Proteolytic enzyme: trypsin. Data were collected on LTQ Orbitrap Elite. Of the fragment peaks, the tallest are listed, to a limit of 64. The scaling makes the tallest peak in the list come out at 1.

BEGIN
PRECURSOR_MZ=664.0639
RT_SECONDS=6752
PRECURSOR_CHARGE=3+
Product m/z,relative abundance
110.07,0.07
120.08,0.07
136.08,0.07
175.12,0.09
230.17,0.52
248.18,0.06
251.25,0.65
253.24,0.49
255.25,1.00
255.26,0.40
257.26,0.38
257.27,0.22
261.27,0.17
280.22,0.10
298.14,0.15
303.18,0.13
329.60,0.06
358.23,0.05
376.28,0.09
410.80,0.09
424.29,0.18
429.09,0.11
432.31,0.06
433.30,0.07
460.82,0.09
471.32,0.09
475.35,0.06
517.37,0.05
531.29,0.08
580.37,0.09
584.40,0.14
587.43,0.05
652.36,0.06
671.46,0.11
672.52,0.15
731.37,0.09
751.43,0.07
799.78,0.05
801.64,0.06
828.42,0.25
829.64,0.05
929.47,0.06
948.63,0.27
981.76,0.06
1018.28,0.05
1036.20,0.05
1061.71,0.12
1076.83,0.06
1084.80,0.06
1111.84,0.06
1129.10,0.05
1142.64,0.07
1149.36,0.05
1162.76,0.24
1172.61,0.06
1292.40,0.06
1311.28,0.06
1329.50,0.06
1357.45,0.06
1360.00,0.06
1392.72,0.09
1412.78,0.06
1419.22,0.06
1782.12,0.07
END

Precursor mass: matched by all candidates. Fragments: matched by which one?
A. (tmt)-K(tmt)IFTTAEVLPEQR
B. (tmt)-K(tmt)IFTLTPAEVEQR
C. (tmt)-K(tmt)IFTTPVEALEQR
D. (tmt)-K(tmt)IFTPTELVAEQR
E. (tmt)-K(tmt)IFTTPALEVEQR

Chosen: B ((tmt)-K(tmt)IFTLTPAEVEQR). Matched b and y ions by option: 5 for A, 11 for B, 5 for C, 5 for D and 6 for E.

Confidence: almost certain
Ions assigned:
120.08,F immonium
175.12,y1
230.17,intact tag
298.14,int(PAE)
303.18,y2
424.29,b3^2+
531.29,y4
587.43,b1
672.52,a2
731.37,y6
828.42,y7
929.47,y8
948.63,b4
1061.71,b5
1162.76,b6